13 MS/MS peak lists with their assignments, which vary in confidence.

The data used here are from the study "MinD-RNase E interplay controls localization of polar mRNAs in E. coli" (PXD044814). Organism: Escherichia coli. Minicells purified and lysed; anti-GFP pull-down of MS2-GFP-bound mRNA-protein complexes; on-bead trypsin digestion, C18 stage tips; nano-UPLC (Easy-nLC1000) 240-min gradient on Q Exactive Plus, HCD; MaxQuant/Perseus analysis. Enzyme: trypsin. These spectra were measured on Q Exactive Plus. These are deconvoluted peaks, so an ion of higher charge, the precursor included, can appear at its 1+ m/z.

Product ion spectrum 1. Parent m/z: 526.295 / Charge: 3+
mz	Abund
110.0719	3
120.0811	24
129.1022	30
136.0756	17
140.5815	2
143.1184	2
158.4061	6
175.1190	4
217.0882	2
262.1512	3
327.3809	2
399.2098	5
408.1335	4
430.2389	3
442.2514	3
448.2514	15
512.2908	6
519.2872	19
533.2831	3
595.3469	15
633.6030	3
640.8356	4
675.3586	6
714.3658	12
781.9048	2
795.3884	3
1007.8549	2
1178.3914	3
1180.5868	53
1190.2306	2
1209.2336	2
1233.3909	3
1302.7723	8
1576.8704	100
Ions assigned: y1 +R = 175.12 | y2 +S = 262.15 | y4 +SV = 448.25 | y5 +A = 519.29 | y11^2 = 595.35 | y12 +L = 1302.77 | y4-H2O = 430.24 | precursor = 1576.87 | Y immonium = 136.08
ID: (pyro)-QYLTKELAKASVSR
Certainty: 99%
Competing matches: -
Taxon: Escherichia coli

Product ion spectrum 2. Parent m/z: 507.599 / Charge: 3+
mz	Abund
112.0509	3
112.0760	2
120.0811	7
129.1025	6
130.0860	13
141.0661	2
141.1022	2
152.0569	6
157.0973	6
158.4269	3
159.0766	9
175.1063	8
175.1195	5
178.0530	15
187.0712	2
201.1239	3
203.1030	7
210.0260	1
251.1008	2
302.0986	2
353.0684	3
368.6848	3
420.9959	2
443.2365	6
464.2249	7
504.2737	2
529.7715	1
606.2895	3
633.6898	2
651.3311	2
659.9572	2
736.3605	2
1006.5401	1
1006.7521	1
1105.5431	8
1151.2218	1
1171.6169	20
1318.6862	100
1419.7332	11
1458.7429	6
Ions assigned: y1 +R = 175.12 | y8^2 = 529.77 | y9 +I = 1171.62 | y10 +F = 1318.69 | y11 +T = 1419.73 | b2 +TT = 203.10 | y10-NH3^2 = 651.33 | a2 = 175.11 | F immonium = 120.08
ID: TTFIRVQEQENR
Certainty: 90%
Competing matches: -
Taxon: Escherichia coli

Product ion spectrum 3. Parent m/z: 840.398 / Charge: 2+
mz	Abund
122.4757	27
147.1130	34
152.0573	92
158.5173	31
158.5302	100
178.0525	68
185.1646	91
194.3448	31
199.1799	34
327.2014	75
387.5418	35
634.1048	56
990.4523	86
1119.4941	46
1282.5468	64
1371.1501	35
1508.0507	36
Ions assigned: y1 +K = 147.11 | y8 = 990.45 | y9 +E = 1119.49 | y10 +Y = 1282.55 | b3 +IVN = 327.20 | a2 = 185.16
ID: IVNAYEAWEEAEQK
Certainty: 90%
Competing matches: -
Taxon: Escherichia coli

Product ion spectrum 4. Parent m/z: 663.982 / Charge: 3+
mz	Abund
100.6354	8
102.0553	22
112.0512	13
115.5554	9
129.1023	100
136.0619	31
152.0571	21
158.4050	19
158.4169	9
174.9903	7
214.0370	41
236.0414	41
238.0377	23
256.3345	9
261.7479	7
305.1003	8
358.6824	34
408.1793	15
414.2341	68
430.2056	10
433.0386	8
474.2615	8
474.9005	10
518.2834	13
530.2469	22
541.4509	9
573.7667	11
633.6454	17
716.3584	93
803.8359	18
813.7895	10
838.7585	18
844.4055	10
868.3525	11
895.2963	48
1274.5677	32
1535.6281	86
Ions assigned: y6 = 716.36 | y6^2 = 358.68 | b4 = 518.28 | b7^2 +PED = 430.21 | b9^2 +AE = 530.25 | b10^2 +S = 573.77 | b11 +Q = 1274.57 | E immonium = 102.06
ID: (pyro)-QRLHPEDAESQPLTDDR
Certainty: 90%
Competing matches: -
Taxon: Escherichia coli

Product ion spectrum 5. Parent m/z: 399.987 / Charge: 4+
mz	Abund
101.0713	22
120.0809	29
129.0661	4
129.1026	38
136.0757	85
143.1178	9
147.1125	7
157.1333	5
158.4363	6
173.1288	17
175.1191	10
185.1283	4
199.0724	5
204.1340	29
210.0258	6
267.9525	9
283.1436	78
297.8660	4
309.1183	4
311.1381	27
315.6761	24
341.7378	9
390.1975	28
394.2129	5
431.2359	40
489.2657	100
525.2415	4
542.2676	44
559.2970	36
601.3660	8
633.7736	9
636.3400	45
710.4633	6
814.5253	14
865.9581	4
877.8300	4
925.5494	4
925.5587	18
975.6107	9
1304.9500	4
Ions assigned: y1 +R = 175.12 | y3 +QQ = 431.24 | y4 +Q = 559.30 | b6 = 710.46 | b8 +SQ = 925.56 | y4-NH3 = 542.27 | Q immonium = 101.07
ID: RKAQLLSQIQQQR
Certainty: 90%
Competing matches: -
Taxon: Escherichia coli

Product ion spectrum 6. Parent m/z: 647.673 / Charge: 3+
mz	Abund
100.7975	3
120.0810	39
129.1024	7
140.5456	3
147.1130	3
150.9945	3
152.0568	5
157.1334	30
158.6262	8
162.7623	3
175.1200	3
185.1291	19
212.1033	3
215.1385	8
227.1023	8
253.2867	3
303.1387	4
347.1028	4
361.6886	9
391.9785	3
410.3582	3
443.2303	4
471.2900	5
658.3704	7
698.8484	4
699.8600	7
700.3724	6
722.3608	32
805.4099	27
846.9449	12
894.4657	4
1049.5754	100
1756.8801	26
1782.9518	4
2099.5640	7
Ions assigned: y1 +R = 175.12 | y6 = 722.36 | y6^2 = 361.69 | y9 +TLL = 1049.58 | y12^2 +PDH = 699.86 | y14^2 +PN = 805.41 | y15 +F = 1756.88 | b2 +AI = 185.13 | y6-CH4SO = 658.37 | a2 = 157.13 | internal PN = 212.10 | internal TL = 215.14 | F immonium = 120.08
ID: AIFPNPDHTLLPGM(ox)FVR
Certainty: 90%
Competing matches: -
Taxon: Escherichia coli

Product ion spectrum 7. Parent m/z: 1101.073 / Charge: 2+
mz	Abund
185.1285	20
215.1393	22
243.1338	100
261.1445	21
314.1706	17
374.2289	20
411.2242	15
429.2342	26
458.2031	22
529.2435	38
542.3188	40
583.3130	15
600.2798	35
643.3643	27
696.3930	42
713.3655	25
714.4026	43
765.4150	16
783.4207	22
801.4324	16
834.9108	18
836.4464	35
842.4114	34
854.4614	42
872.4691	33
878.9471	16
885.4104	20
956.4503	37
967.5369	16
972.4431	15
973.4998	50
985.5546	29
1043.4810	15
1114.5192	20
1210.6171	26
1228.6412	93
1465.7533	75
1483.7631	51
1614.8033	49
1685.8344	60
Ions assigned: y2 +EL = 261.14 | y3 +L = 374.23 | y10 = 973.50 | b4 = 429.23 | b5 +L = 542.32 | b6 +T = 643.36 | b7 +A = 714.40 | b8 +S = 801.43 | b9 +A = 872.47 | b10 +L = 985.55 | b12 +NE = 1228.64 | b15 +PSA = 1483.76 | b16 +M = 1614.80 | b17 +A = 1685.83 | y2-H2O = 243.13 | b4-H2O = 411.22 | b7-H2O = 696.39 | b8-H2O = 783.42 | b9-H2O = 854.46 | b10-H2O = 967.54 | b15-H2O = 1465.75 | internal AL = 185.13 | internal TL = 215.14 | internal ALE = 314.17 | internal PSAMA = 458.20 | internal PSAMAA = 529.24
ID: IVDTLTASALNEPSAMAAALEL
Certainty: 99%
Competing matches: -
Taxon: Escherichia coli

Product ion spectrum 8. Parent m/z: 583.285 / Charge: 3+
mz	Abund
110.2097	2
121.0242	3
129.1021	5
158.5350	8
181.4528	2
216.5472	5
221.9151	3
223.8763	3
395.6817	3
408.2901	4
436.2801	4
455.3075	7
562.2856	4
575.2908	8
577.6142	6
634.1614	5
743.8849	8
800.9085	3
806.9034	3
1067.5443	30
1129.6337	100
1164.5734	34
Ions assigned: y7^2 = 436.28 | y13^2 = 743.88 | y14^2 +N = 800.91 | y1-H2O = 129.10 | precursor-NH3^3 = 577.61
ID: M(ox)NDQGAEDQRQALKK
Certainty: 60%
Competing matches: something unlisted (prob. 40%)

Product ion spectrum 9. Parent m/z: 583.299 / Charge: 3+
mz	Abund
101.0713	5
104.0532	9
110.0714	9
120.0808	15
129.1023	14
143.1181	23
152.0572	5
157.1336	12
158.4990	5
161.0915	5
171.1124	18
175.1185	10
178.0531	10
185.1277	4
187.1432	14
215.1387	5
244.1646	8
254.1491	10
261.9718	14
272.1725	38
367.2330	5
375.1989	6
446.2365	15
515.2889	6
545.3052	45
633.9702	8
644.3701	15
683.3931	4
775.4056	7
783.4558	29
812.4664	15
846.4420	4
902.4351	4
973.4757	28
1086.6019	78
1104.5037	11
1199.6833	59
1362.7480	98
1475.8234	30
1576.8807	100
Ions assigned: y1 +R = 175.12 | y3 +AE = 375.20 | y4 +A = 446.24 | y5 +V = 545.31 | y6 +V = 644.37 | y7 +M = 775.41 | y8 +A = 846.44 | b10 = 902.44 | b11 +A = 973.48 | b12 +M = 1104.50 | a2 = 101.07 | M immonium = 104.05
ID: GAADMKGSLAAMVVAAER
Certainty: 90%
Competing matches: -
Taxon: Escherichia coli

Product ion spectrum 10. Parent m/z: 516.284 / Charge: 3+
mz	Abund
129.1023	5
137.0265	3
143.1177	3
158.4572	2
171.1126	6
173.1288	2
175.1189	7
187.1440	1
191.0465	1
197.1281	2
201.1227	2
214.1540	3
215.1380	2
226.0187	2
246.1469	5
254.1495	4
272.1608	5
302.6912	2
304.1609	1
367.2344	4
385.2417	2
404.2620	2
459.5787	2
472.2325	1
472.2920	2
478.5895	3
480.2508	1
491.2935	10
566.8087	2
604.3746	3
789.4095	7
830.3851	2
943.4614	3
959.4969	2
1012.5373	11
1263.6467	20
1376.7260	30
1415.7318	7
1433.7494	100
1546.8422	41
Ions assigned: y1 +R = 175.12 | y3 +TK = 404.26 | y4 +S = 491.29 | y4^2 = 246.15 | y5 +I = 604.37 | y5^2 = 302.69 | y9^2 = 566.81 | y10 +M = 1263.65 | y11 +L = 1376.73 | y11^3 = 459.58 | y12 +G = 1433.75 | y12^3 = 478.59 | b2 +LG = 171.11 | b8 = 943.46 | b8^2 = 472.23 | y12-H2O = 1415.73 | a2 = 143.12 | precursor = 1546.84 | internal IS-CO = 173.13 | internal IS = 201.12
ID: LGLMREQDISTKR
Certainty: 99%
Competing matches: -
Taxon: Escherichia coli

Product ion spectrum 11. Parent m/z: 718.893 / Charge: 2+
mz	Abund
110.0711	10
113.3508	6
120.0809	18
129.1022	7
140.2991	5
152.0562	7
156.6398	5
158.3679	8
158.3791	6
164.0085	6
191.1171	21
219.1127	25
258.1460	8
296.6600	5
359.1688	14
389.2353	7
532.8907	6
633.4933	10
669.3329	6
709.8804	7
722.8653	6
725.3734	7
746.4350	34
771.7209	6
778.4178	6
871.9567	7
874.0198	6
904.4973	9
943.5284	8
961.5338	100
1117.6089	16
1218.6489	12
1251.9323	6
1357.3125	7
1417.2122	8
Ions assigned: y3 +IEK = 389.24 | y6 +PLF = 746.44 | y8 +GT = 904.50 | y9 +G = 961.53 | y11 +GV = 1117.61 | y12 +T = 1218.65 | b2 +AF = 219.11 | y1-H2O = 129.10 | y2-H2O = 258.15 | y9-H2O = 943.53 | b4-H2O = 359.17 | a2 = 191.12 | precursor-H2O^2 = 709.88 | F immonium = 120.08
ID: AFTGVGGTPLFIEK
Certainty: 90%
Competing matches: -
Taxon: Escherichia coli

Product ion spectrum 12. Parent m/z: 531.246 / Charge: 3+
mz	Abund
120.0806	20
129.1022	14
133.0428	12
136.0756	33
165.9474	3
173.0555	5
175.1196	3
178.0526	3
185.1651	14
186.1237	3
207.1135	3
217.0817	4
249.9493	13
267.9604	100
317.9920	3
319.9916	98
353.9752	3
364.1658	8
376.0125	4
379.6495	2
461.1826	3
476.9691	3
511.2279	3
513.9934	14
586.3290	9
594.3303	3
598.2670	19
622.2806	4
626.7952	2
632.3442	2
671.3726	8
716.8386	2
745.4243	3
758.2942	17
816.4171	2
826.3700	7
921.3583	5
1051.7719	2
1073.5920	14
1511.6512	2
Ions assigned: y3 +C(cam)GK = 364.17 | y4 +F = 511.23 | y5 +S = 598.27 | y6 +C(cam) = 758.29 | y6^2 = 379.65 | y7 +Y = 921.36 | y7^2 = 461.18 | b2 +DG = 173.06 | b7 = 671.37 | y1-H2O = 129.10 | y2-H2O = 186.12 | b8-H2O = 816.42 | F immonium = 120.08 | C(cam) immonium = 133.04 | Y immonium = 136.08
ID: DGSGKLLYC(cam)SFC(cam)GK
Certainty: 90%
Competing matches: -
Taxon: Escherichia coli

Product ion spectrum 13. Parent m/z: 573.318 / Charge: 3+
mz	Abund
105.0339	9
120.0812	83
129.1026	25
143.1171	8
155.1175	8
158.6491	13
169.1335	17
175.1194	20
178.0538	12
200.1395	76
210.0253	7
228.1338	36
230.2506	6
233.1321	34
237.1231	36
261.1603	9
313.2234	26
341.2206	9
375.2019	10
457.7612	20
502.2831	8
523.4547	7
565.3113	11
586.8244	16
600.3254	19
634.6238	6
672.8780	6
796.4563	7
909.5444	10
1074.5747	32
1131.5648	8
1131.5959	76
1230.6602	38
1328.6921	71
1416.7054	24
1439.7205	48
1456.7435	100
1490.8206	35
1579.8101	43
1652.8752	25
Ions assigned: y1 +R = 175.12 | y11 = 1074.57 | y12 +G = 1131.60 | y13 +V = 1230.66 | y15 +FL = 1490.82 | b2 +NI = 228.13 | b3 +F = 375.20 | a2 = 200.14 | F immonium = 120.08
ID: NIFLVGPMGAGKSTIGR
Certainty: 90%
Competing matches: -
Taxon: Escherichia coli